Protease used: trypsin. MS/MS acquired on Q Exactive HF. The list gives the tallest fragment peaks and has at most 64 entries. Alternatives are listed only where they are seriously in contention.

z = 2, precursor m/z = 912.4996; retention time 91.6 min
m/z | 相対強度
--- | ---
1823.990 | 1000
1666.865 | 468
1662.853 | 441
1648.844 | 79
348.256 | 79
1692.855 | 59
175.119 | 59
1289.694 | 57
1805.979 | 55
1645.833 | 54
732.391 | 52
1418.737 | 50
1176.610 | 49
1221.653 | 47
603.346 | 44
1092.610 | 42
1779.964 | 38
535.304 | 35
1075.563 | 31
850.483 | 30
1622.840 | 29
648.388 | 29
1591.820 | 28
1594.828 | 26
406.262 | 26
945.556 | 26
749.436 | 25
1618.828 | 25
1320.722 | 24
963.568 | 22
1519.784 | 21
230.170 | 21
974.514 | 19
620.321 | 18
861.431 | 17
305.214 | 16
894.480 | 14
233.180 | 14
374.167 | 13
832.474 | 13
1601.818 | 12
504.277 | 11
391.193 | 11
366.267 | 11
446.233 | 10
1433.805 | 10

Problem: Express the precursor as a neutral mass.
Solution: The value is 1822.985 Da, the product of (m/z − 1.00728) and 2.

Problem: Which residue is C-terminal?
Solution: R = arginine.

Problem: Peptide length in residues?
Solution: Its length is 13 residues.

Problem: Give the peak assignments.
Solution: [(175.12, "y1 +R"), (391.19, "y3 +SE"), (504.28, "y4 +L"), (603.35, "y5 +V"), (732.39, "y6 +E"), (861.43, "y7 +E"), (974.51, "y8 +L"), (1075.56, "y9 +T"), (1176.61, "y10 +T"), (1289.69, "y11 +L"), (1418.74, "y12 +E"), (406.26, "b1 +(tmtpro)-T"), (535.30, "b2 +E"), (648.39, "b3 +L"), (749.44, "b4 +T"), (850.48, "b5 +T"), (963.57, "b6 +L"), (1092.61, "b7 +E"), (1221.65, "b8 +E"), (1320.72, "b9 +V"), (1433.81, "b10 +L"), (374.17, "y3-NH3"), (832.47, "b5-H2O"), (945.56, "b6-H2O"), (1823.99, "parent"), (305.21, "intact tag")]

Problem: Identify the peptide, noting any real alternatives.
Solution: (tmtpro)-TELTTLEEVLSER (high, 99%)

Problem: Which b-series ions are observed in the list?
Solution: b1, b2, b3, b4, b5, b6, b7, b8, b9 and b10.

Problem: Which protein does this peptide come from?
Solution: Protein tweety homolog 1 (Ttyh1, P0C5X8), residues 153 to 165; it is shared, with other genes numbering 1.

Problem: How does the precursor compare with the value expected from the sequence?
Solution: Theoretical m/z = 912.4997, thus error = -0.1 ppm.